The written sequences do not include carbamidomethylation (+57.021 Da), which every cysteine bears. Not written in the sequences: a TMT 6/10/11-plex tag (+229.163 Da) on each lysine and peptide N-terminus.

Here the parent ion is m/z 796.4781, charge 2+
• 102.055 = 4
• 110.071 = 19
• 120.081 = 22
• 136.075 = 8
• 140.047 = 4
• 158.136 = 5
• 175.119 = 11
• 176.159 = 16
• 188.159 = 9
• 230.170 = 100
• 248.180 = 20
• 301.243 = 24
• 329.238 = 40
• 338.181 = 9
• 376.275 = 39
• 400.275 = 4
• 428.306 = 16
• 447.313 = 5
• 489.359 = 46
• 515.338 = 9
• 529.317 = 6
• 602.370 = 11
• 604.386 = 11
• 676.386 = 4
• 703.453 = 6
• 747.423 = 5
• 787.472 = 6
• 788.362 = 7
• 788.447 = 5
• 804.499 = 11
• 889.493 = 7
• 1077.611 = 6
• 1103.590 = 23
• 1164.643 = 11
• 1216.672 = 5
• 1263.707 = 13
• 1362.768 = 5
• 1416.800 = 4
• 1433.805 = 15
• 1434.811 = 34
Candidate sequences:
1. VVSSWTVDLK (secure, 99%)
Mods: only the fixed ones
Molecular formula: C68[13C]8H124N14[15N]2O20
Precursor mass error: +1.9 ppm
Backbone bonds with an ion: 9 of 9
Source protein: Peroxisomal multifunctional enzyme type 2 (NEMVEDRAFT_v1g217427, A7STV7)
Taxon: Nematostella vectensis
Measured neutral mass: 1590.942 Da
Order not fixed by the main ion series: none
Peak labels:
- tag ion, 230.170
- y2, 489.359
- b1, 329.238
- y1, 376.275
- a1, 301.243
- b8, 1103.590
- b2, 428.306
- y9, 1263.707
- b4, 602.370
- y3, 604.386
- y5, 804.499
- y8, 1164.643
- b3, 515.338
- b6, 889.493
- precursor-H2O(2+), 787.472
- y7, 1077.611
- y4, 703.453
- b9, 1216.672
- b5, 788.447

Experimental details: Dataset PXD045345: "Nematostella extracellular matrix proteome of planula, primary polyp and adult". Organism: Nematostella vectensis. Conditions of this sample: material: decellularized mesoglea (extracellular matrix). The digest was prepared with trypsin. The mass spectrometer used for acquisition was Q Exactive.